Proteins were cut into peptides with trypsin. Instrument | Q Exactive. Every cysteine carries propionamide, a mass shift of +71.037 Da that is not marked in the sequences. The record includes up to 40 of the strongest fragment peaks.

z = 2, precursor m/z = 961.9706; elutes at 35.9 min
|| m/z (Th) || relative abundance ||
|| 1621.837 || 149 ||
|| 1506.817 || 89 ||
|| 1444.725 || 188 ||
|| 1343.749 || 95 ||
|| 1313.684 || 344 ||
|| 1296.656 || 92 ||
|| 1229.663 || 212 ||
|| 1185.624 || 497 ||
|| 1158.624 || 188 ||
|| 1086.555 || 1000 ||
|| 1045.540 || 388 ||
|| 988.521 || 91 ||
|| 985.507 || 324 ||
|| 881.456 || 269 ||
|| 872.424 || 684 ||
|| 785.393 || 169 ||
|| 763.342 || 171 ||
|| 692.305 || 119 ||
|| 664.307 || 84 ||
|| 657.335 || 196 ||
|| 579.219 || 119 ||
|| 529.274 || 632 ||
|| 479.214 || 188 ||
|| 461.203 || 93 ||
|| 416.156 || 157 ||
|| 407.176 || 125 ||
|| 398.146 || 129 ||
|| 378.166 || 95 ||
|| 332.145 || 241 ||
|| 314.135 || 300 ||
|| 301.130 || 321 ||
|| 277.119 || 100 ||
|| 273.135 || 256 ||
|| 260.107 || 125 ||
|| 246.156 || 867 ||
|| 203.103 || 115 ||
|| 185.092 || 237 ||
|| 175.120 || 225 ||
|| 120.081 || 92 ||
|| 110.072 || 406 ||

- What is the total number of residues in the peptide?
  It has 17 residues.

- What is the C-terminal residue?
  Arginine, R.

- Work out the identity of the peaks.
  175.120 -> y1 +R, 246.156 -> y2 +A, 529.274 -> y5 +PAD, 657.335 -> y6 +Q, 785.393 -> y7 +Q, 872.424 -> y8 +S, 985.507 -> y9 +L, 1086.555 -> y10 +T, 1185.624 -> y11 +V, 1313.684 -> y12 +Q, 1444.725 -> y13 +M, 203.103 -> b2 +TT, 332.145 -> b3 +E, 479.214 -> b4 +F, 1296.656 -> y12-NH3, 185.092 -> b2-H2O, 314.135 -> b3-H2O, 461.203 -> b4-H2O, 260.107 -> MQ internal, 277.119 -> EF internal, 378.166 -> TEF internal, 407.176 -> FMQ internal, 120.081 -> imm. F

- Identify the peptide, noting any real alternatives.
  TTEFMQVTLSQQPADAR (high, 99%)